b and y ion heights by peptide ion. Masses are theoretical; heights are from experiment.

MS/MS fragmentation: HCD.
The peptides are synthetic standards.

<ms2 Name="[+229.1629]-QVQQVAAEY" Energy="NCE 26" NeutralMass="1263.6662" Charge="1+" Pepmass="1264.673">
<peak_mz>358.229 457.297 585.356 713.414 808.384 812.483 883.520 907.452 954.557 1083.600</peak_mz>
<abundance>15 23 30 62 3 100 82 1 71 94</abundance>
<annotation>"b_1+" "b_2+" "b_3+" "b_4+" "y_7+" "b_5+" "b_6+" "y_8+" "b_7+" "b_8+"</annotation>
</ms2>

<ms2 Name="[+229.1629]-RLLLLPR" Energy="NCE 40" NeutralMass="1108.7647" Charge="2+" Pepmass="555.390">
<peak_mz>175.119 272.172 363.265 385.256 386.271 419.807 498.340 499.355 611.424 612.439 724.508 725.523 838.608</peak_mz>
<abundance>100 54 44 14 42 44 16 11 28 35 81 100 59</abundance>
<annotation>"y_1+" "y_2+" "b_4++" "y_3+" "b_1+" "b_5++" "y_4+" "b_2+" "y_5+" "b_3+" "y_6+" "b_4+" "b_5+"</annotation>
</ms2>

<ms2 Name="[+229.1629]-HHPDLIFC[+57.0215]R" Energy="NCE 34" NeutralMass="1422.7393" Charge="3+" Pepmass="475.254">
<peak_mz>175.119 252.648 301.174 335.150 358.688 367.229 415.230 460.737 471.772 482.218 504.288 529.266 595.302 708.386 716.368 823.413 829.452 920.466</peak_mz>
<abundance>10 14 1 7 54 100 13 20 4 45 61 2 33 39 2 32 1 16</abundance>
<annotation>"y_1+" "b_2++" "b_3++" "y_2+" "b_4++" "b_1+" "b_5++" "y_7++" "b_6++" "y_3+" "b_2+" "y_8++" "y_4+" "y_5+" "b_4+" "y_6+" "b_5+" "y_7+"</annotation>
</ms2>